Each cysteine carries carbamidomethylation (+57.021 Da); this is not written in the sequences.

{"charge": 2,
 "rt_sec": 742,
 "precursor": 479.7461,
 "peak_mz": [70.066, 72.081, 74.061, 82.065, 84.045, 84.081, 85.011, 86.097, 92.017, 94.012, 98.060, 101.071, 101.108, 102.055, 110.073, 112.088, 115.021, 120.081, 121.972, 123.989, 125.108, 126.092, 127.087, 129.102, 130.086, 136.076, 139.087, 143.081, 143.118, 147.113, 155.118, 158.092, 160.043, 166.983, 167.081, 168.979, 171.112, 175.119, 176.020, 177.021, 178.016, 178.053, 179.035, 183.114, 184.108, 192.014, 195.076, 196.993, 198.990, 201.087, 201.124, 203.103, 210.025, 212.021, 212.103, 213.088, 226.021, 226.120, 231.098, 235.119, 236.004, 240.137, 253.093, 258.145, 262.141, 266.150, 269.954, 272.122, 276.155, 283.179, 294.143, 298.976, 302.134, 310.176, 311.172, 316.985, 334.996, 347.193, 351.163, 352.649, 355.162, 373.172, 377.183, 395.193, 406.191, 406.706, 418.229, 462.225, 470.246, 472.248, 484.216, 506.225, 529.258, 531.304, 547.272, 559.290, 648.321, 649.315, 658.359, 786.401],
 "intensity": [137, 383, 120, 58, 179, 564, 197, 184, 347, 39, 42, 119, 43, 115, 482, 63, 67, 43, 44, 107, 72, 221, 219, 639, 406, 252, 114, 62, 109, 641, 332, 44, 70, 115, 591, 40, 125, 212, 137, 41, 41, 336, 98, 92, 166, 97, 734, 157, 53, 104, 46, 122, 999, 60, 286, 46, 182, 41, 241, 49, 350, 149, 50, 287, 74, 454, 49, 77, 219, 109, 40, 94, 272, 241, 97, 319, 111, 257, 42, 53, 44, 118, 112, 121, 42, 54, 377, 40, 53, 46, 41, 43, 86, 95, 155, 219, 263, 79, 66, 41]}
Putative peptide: [Delta:H(2)C(2)]-QGVTEAAEK
Conf.: 90%
Calculated monoisotopic mass: 957.4767 Da
Precursor mass error: +1.0 ppm
Matched intensity: 42%
Cleavages seen: 7 of 8
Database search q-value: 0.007
Order not fixed by the main ion series: Q1-G2
Peak labels: 72.08 -> imm. V, 74.06 -> imm. T, 84.05 -> imm. E-18, 84.08 -> imm. K-17, 101.07 -> imm. Q, 101.11 -> imm. K, 102.06 -> imm. E, 127.09 -> a_1, 129.10 -> y_1-18, 130.09 -> y_1-17, 147.11 -> y_1, 184.11 -> a_2, 195.08 -> b_2-17, 212.10 -> b_2, 258.15 -> y_2-18, 272.12 -> internal EAA, 276.16 -> y_2, 283.18 -> a_3, 294.14 -> b_3-17, 302.13 -> internal TEA, 311.17 -> b_3, 347.19 -> y_3, 373.17 -> internal TEAA, 395.19 -> b_4-17, 418.23 -> y_4, 529.26 -> y_5-18, 547.27 -> y_5, 648.32 -> y_6, 786.40 -> y_8-18

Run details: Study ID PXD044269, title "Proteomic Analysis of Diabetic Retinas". Sample from Mus musculus. The study asks how diabetes changes the retinal proteome and O-glycoproteome in mice. Retinas from streptozotocin-induced diabetic and vehicle-treated control mice were taken 12 weeks after injection and analysed by global GeLC-MS/MS proteomics, with a separate O-glycan enriched workflow. Conditions of this sample: strain: C57BL/6J; material: retina; extract: global proteome (no glycan enrichment). enzyme=trypsin. Instrument and fragmentation method: LTQ Orbitrap Velos, HCD.